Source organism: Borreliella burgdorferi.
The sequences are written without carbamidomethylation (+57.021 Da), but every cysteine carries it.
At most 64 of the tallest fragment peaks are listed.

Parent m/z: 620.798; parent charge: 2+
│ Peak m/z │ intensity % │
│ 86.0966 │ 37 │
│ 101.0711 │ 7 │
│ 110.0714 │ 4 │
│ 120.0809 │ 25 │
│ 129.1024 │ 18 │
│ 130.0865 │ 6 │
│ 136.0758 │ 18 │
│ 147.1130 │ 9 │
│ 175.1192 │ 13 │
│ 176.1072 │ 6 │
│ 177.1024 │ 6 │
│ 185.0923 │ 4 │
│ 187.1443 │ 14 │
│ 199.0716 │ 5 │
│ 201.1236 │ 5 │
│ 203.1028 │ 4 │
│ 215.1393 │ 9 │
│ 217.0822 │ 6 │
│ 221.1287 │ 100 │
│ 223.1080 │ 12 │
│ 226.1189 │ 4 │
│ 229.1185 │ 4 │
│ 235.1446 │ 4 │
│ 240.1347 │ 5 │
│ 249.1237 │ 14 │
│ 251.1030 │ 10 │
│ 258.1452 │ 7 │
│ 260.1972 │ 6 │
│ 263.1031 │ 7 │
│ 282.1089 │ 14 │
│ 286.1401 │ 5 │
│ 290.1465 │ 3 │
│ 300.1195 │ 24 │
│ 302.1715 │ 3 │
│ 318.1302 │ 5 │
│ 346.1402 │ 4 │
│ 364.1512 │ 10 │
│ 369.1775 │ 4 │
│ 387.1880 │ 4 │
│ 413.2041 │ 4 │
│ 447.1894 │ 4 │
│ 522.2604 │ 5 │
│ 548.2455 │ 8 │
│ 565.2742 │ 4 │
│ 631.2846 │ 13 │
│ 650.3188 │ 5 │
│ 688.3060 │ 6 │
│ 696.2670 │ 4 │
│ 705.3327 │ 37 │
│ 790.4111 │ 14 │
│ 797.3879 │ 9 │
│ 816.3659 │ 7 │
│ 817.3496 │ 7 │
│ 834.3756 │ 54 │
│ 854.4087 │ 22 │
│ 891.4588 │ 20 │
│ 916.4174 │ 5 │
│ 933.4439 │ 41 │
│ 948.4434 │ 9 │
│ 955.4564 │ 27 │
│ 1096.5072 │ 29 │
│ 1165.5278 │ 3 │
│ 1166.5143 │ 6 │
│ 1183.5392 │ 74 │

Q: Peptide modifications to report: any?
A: Reportable modification: yes; deamidation on N1 and oxidation on M8.

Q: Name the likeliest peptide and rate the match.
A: N(+0.98)GITGFQM(+15.99)DIK
ID confidence: 0.99

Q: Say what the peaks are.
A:
| m/z | ion |
|---|---|
| 86.0966 | imm L/I |
| 101.0711 | imm Q |
| 120.0809 | imm F |
| 129.1024 | y1-H2O |
| 130.0865 | y1-NH3 |
| 147.1130 | y1 |
| 258.1452 | a3 |
| 260.1972 | y2 |
| 286.1401 | b3 |
| 369.1775 | b4-H2O |
| 387.1880 | b4 |
| 522.2604 | y4 |
| 650.3188 | y5 |
| 790.4111 | y7-CH4SO |
| 797.3879 | y6 |
| 854.4087 | y7 |
| 891.4588 | y8-CH4SO |
| 955.4564 | y8 |

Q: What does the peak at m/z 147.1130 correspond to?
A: Peak at m/z 147.1130, assigned y1: the last residue (K), charge 1+.

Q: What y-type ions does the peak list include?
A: y1, y2, y4, y5, y6, y7 and y8.

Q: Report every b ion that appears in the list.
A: b3 and b4.